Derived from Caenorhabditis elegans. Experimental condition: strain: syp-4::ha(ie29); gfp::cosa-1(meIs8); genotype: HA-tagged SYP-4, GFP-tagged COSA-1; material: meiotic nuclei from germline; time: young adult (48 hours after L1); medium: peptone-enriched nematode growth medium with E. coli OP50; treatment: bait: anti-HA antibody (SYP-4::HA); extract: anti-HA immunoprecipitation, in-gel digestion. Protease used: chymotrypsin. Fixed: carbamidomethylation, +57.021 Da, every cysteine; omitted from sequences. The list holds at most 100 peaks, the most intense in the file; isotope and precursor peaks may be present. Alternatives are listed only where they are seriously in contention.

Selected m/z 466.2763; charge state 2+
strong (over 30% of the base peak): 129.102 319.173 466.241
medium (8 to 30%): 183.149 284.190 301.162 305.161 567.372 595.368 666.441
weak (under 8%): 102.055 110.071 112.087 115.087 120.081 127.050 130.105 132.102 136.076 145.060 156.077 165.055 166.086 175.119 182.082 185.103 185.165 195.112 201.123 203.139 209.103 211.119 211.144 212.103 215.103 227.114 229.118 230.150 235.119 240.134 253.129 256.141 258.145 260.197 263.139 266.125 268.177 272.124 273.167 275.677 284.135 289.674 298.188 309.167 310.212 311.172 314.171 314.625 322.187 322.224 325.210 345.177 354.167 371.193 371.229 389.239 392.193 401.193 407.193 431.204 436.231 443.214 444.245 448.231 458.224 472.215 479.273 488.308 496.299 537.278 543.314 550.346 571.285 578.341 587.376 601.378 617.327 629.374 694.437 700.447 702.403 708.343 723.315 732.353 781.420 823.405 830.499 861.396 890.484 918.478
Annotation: 132.102: y1+ +L; 260.197: y2+ +K; 389.239: y3+ +E; 488.308: y4+ +V; 587.376: y5+ +V; 702.403: y6+ +D; 830.499: y7+ +K; 230.150: b2+ +TK; 345.177: b3+ +D; 444.245: b4+ +V; 543.314: b5+ +V; 371.229: y3-H2O+; 102.055: imm E
Top candidate: TKDVVEKL (very likely)
Modifications: none
Chemical formula: C41H74N10O14
Mass error: -0.6 ppm
Intensity explained: 6%
Bond coverage: 7 of 7
Taxon: Caenorhabditis elegans
Neutral mass: 930.538 Da